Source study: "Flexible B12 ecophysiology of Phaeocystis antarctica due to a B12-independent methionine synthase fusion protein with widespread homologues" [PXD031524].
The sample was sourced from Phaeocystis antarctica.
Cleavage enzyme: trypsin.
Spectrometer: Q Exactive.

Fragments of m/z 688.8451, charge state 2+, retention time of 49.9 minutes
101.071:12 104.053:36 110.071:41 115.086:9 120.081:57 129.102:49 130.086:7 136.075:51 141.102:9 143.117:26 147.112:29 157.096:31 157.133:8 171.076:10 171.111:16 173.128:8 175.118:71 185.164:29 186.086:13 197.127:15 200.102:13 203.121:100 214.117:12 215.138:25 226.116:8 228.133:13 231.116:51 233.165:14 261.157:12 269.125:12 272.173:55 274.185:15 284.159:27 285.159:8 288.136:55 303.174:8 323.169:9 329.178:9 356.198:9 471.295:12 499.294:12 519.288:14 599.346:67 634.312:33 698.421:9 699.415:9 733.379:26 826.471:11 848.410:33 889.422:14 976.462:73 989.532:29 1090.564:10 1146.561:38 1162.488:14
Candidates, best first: {"MVGLGADVDTAATR": 0.99}
Mods: none; Formula: C56H97N17O21S; Calculated mass: 1375.6766 Da; Precursor error: -0.7 ppm; Share of listed intensity explained: 39%; Cleavages seen: 8 of 13; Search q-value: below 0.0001
Ions assigned:
175.118	y1
519.288	y5
634.312	y6
733.379	y7
848.410	y8
976.462	y10
1146.561	y12
231.116	b2
288.136	b3
203.121	a2
228.133	int GLG
104.053	imm(M)